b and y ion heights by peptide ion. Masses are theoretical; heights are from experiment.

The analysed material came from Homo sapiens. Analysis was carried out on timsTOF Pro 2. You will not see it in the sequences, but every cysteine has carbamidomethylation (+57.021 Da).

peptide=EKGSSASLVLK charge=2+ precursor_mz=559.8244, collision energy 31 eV
315.166:100% <b3>
359.265:48% <y3>
489.230:27% <b5>
559.381:77% <y5>
560.267:23% <b6>
630.419:25% <y6>
717.451:93% <y7>
760.384:50% <b8>
804.483:95% <y8>
861.504:89% <y9>

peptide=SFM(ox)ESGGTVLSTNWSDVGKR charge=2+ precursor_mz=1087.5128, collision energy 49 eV
360.235:62% <y3>
459.304:75% <y4>
511.186:62% <b4>
598.218:15% <b5>
655.239:62% <b6>
661.363:15% <y6>
847.442:100% <y7>
961.485:74% <y8>
1025.461:15% <b10>
1062.533:15% <y9>
1149.565:68% <y10>
1262.649:15% <y11>
1327.583:31% <b13>
1361.717:40% <y12>
1462.765:43% <y13>
1576.808:15% <y15>
1663.840:50% <y16>

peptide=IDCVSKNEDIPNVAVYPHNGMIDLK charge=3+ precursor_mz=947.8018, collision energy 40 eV
375.224:70% <y3>
389.149:100% <b3>
512.766:51% <y9(2+)>
531.232:100% <b9(2+)>
594.298:85% <y10(2+)>
679.350:16% <y12(2+)>
790.413:84% <y7>
827.909:63% <b15(2+)>
834.432:56% <y15(2+)>
948.488:74% <y17(2+)>
1024.524:14% <y9>
1061.457:15% <b9>
1174.541:15% <b10>
1187.588:34% <y10>
1286.656:53% <y11>
1348.146:36% <b24(2+)>

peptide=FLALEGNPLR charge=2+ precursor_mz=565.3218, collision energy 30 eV
261.160:64% <b2>
332.197:24% <b3>
385.256:49% <y3>
499.299:44% <y4>
556.320:42% <y5>
574.324:44% <b5>
685.363:60% <y6>
798.447:35% <y7>
869.484:100% <y8>

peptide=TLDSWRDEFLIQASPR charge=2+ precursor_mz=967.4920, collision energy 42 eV
330.166:75% <b3>
430.241:100% <y4>
759.378:15% <b6>
874.405:63% <b7>
1060.579:40% <y9>
1150.516:17% <b9>
1175.605:62% <y10>
1263.600:75% <b10>
1504.743:65% <b12>

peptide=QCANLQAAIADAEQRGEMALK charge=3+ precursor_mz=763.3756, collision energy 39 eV
289.096:69% <b2>
331.234:32% <y3>
360.134:76% <b3>
462.274:95% <y4>
466.753:40% <y8(2+)>
474.177:64% <b4>
531.274:38% <y9(2+)>
566.793:10% <y10(2+)>
587.261:18% <b5>
591.317:18% <y5>
624.306:9% <y11(2+)>
648.339:30% <y6>
659.825:28% <y12(2+)>
716.367:25% <y13(2+)>
751.885:81% <y14(2+)>
786.356:10% <b7>
787.404:70% <y15(2+)>
851.433:65% <y16(2+)>
857.393:33% <b8>
907.975:51% <y17(2+)>
932.498:43% <y8>
964.997:100% <y18(2+)>
970.477:46% <b9>
979.446:20% <b18(2+)>
1000.515:30% <y19(2+)>
1061.541:23% <y9>
1071.507:23% <b20(2+)>
1080.530:32% <y20(2+)>
1132.578:33% <y10>
1247.605:38% <y11>
1318.642:35% <y12>
1431.726:77% <y13>
1502.763:10% <y14>
1573.800:9% <y15>
1697.802:23% <b16>

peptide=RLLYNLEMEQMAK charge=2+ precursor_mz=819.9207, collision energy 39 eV
349.190:100% <y3>
477.249:88% <y4>
546.340:70% <b4>
773.467:78% <b6>
902.509:44% <b7>
1162.593:64% <b9>
1290.651:94% <b10>
1492.729:50% <b12>

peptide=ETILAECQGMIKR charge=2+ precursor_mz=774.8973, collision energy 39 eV
231.098:87% <b2>
303.214:78% <y2>
344.182:100% <b3>
416.298:55% <y3>
457.266:54% <b4>
528.303:12% <b5>
547.338:57% <y4>
604.360:24% <y5>
732.419:23% <y6>
892.449:56% <y7>
945.435:11% <b8>
1021.492:53% <y8>
1092.529:60% <y9>
1133.497:11% <b10>
1205.613:84% <y10>
1318.697:25% <y11>